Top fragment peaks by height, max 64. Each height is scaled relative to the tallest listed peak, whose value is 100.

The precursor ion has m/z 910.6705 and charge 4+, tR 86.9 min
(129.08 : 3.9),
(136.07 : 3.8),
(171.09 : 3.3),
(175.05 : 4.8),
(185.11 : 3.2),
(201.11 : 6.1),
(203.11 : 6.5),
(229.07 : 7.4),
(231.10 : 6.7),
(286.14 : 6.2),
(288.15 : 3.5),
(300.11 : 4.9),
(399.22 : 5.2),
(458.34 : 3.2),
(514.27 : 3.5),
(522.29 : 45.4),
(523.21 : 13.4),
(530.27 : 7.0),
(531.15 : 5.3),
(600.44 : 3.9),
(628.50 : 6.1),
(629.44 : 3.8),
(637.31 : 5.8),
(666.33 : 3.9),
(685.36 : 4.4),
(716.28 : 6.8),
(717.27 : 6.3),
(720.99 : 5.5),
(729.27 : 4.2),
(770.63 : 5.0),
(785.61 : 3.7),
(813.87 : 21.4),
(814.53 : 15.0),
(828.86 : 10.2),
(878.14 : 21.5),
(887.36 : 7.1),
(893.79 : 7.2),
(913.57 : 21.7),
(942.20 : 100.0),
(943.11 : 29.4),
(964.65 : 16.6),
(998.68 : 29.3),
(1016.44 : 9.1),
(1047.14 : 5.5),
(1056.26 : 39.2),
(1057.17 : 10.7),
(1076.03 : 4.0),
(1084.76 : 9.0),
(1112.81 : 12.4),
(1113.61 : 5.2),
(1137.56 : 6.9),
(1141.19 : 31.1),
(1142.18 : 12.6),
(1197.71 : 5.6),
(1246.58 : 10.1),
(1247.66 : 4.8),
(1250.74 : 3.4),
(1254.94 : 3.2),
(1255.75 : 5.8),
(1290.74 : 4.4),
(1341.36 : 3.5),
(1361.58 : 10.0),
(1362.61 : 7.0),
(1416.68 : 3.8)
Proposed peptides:
  TEPMAWNETADLGLDIGAQGEALGYRQDDPSYR (99%)
Formula: C156H235N43O56S
Calculated mass: 3638.6584 Da
Precursor error: -1.5 ppm
Explained intensity: 63%
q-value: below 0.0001
Neutral mass: 3638.653 Da
Fragment annotation:
ion	m/z
y17++	942.20
y4+	522.29
y19++	1056.26
y21++	1141.19
y18++ or b19-H2O++	998.68
y16++	913.57
y15++	878.14
y14++	813.87
y4+ 13C	523.21
y20++	1112.81
b11+	1246.58
b5+	530.27
b6+	716.28
b2+	231.10
a2+	203.11
y5+	637.31
y22++	1197.71
y12++	720.99
a3+	300.11
b11+ 13C	1247.66
y1+	175.05
y11++	685.36
y24++	1290.74
y9++	600.44
b13+	1416.68
Y immonium	136.07
y13++	785.61
y25++	1341.36

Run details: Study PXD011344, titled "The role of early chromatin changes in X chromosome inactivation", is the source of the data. The biological source of the sample is Mus musculus. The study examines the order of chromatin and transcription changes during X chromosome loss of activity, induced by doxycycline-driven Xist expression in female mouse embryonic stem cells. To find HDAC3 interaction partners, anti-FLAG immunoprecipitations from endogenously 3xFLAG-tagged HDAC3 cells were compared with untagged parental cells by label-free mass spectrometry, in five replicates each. Experimental condition: strain: TX1072 female embryonic stem cell line or derived clone; material: embryonic stem cell nuclear extract; extract: anti-FLAG immunoprecipitation, on-bead digest. Proteolytic enzyme: trypsin. The fragmentation method was HCD, and the measurements were made on Orbitrap Fusion. Fragments were measured at unit resolution, so match them within 0.5 m/z.